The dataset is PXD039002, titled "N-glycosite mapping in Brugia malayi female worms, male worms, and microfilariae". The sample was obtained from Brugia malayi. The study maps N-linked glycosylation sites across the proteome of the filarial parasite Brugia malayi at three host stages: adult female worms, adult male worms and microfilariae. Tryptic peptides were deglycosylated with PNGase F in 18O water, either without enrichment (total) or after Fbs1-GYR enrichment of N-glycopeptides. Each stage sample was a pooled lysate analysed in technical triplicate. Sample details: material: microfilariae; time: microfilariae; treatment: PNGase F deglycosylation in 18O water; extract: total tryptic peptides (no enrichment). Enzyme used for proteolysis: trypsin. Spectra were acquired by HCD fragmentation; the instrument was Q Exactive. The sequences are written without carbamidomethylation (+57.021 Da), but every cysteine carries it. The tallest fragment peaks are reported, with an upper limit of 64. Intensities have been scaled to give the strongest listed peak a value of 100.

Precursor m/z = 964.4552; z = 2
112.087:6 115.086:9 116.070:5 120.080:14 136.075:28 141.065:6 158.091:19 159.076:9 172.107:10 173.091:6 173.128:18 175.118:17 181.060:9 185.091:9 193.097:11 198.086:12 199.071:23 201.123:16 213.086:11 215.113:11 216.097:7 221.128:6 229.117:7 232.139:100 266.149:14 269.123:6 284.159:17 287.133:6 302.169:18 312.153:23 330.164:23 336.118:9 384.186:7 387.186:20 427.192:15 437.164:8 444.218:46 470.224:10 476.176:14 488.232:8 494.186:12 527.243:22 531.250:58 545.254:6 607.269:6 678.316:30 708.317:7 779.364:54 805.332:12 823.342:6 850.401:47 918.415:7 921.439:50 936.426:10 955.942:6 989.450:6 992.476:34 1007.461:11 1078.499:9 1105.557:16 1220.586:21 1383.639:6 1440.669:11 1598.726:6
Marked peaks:
m/z 232.14: y2+
m/z 531.25: y5+
m/z 779.36: y7+
m/z 921.44: y9+
m/z 850.40: y8+
m/z 444.22: y4+
m/z 992.48: y10+
m/z 678.32: y6+
m/z 136.08: immonium Y
m/z 199.07: b2-H2O+
m/z 330.16: b3+
m/z 312.15: b3-H2O+
m/z 527.24: b6-H2O+
m/z 1220.59: y12+
m/z 387.19: b4+
m/z 158.09: y1-NH3+
m/z 173.13: internal-SI-CO
m/z 302.17: a3+
m/z 175.12: y1+
m/z 1105.56: y11+
m/z 201.12: internal-SI
m/z 427.19: y4-NH3+
m/z 120.08: immonium F
m/z 805.33: b8-H2O+
m/z 198.09: internal-GTG-H2O
m/z 1440.67: y14+
m/z 213.09: internal-PD
m/z 215.11: y2-NH3+
m/z 1007.46: b10+
m/z 470.22: b5-H2O+
m/z 936.43: b9+
m/z 159.08: internal-GT
m/z 336.12: internal-GYD
m/z 185.09: internal-SP
m/z 1078.50: b11+
m/z 437.16: internal-TGYD
m/z 488.23: b5+
m/z 918.42: b9-H2O+
m/z 229.12: internal-DL
m/z 216.10: internal-GTG
m/z 708.32: b7+
m/z 545.25: b6+
m/z 1383.64: y13+
m/z 989.45: b10-H2O+
m/z 112.09: immonium R-NH3
m/z 173.09: internal-AT
m/z 1598.73: y16+
m/z 955.94: p-NH3++
m/z 141.07: internal-GT-H2O
m/z 823.34: b8+
Candidate: [+42.0106]-SSIGTGYDLAAATFSPDGR
Certainty: 99%
Also possible: n/a
Theoretical neutral mass: 1926.8959 Da; Backbone bonds with an ion: 15 of 18; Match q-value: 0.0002; Species: Brugia malayi; Precursor neutral mass: 1926.896 Da